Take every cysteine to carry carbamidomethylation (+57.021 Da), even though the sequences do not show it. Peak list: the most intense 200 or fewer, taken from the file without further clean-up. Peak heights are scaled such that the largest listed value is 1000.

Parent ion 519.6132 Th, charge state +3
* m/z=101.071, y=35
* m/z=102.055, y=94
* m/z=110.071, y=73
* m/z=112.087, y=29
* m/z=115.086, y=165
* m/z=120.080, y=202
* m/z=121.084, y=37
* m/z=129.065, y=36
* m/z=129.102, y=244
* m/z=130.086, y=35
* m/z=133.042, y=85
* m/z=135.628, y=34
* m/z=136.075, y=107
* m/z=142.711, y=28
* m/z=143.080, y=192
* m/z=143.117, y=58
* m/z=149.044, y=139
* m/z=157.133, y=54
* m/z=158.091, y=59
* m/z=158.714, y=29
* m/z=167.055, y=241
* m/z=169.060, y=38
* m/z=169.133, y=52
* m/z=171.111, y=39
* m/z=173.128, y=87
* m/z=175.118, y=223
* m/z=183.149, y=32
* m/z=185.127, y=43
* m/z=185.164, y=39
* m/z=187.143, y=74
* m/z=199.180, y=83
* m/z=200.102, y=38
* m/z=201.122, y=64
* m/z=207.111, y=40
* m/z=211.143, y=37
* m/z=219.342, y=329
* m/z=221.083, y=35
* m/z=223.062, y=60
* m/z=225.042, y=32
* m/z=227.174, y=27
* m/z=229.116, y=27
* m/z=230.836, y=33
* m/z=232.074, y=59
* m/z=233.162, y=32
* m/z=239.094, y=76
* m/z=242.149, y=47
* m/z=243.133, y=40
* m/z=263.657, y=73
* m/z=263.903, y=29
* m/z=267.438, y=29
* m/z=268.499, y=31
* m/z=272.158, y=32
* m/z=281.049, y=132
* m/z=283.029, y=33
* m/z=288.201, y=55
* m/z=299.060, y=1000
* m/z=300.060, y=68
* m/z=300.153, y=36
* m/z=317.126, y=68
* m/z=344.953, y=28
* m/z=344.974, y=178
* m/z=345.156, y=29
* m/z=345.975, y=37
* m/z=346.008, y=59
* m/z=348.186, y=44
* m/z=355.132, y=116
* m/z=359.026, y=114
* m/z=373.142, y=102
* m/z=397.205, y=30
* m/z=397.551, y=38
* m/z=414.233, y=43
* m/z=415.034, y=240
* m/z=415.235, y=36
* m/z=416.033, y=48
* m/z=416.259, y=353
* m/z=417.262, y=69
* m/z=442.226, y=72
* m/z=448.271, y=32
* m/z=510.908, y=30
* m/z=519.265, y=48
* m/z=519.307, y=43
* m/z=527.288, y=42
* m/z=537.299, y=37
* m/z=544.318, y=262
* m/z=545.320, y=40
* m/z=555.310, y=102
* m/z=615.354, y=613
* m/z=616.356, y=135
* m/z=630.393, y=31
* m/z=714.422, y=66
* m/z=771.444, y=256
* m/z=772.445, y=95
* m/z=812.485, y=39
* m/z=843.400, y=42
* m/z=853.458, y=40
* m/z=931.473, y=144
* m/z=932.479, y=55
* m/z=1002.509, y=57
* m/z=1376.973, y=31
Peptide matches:
1) AAQ(deam)GLLACGVAQGALR | 95%
Explained intensity: 38%; Cleavages seen: 11 of 15; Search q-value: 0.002; Protein match: Peptidoglycan recognition protein 1 (PGLYRP1, O75594); Protein positions: 147-162; Taxon: Homo sapiens; Observed mass: 1555.818 Da
Fragment matches: 101.07 immonium Q | 112.09 immonium R-17 | 115.09 a2 | 133.04 immonium C(cam) | 143.08 b2 | 158.09 y1-17 | 175.12 y1 | 242.15 int. GAL | 288.20 y2 | 300.15 int. Q(deam)GL | 317.13 int. CGV | 345.16 int. LAC | 414.23 a5 | 416.26 y4 | 417.26 y4 isotope | 442.23 b5 | 527.29 y5-17 | 537.30 b6-18 | 544.32 y5 | 545.32 y5 isotope | 555.31 b6 | 615.35 y6 | 616.36 y6 isotope | 714.42 y7 | 771.44 y8 | 772.45 y8 isotope | 843.40 b9 | 931.47 y9 | 932.48 y9 isotope | 1002.51 y10

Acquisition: Organism(s): Homo sapiens. Recorded for this sample: material: ancient dental calculus. enzyme=trypsin.